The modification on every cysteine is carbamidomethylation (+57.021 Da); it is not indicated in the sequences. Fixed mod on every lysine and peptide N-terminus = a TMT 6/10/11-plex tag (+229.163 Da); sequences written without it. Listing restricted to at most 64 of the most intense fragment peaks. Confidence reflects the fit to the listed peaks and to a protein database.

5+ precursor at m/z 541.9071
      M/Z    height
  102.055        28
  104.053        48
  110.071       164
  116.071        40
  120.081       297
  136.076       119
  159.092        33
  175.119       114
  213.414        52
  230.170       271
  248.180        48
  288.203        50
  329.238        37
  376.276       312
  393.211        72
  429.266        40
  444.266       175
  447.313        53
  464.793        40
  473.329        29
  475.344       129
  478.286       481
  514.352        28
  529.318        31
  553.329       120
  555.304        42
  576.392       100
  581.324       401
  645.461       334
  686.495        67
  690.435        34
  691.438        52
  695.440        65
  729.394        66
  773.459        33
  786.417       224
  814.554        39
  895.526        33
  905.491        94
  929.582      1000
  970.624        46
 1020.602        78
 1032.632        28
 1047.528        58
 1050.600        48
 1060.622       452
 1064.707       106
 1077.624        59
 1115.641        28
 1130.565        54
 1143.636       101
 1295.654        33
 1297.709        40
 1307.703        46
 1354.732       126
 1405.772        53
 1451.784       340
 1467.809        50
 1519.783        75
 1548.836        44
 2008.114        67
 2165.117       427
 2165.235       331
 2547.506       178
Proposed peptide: VKQDMPPPGGYGPIDYKR
Estimated probability: 0.99
Formula: C115[13C]12H200N27[15N]3O32S | Monoisotopic mass: 2704.4979 Da | Mass error: +0.4 ppm | Protein: NADH dehydrogenase [ubiquinone] 1 alpha subcomplex subunit 13 (NDUFA13, Q9P0J0) | Residues: 6-23 | Protein's organism: Homo sapiens | Measured neutral mass: 2704.499 Da | Residues the ladder does not order: G10-Y11, P13-D15, Y16-K17
Explained peaks:
929.582: b4
1060.622: b5
1451.784: y11
230.170: intact tag
1354.732: y10
136.076: imm. Y
175.119: y1
1020.602: y6
686.495: b2
695.440: y3
1077.624: y7
104.053: imm. M
1548.836: y12
1297.709: y9
814.554: b3
329.238: b1
1032.632: a5

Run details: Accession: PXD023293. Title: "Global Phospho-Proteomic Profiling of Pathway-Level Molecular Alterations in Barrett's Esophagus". This sample is of Homo sapiens origin. Conditions of this sample: material: esophageal biopsy; multiplexed: Barrett's esophagus, paired adjacent normal and non-Barrett's control biopsies. For digestion, trypsin was used. Mass spectrometer used: Q Exactive HF-X. Peaks come from MaxQuant's processed lists, in which most multiply charged fragments are given as 1+.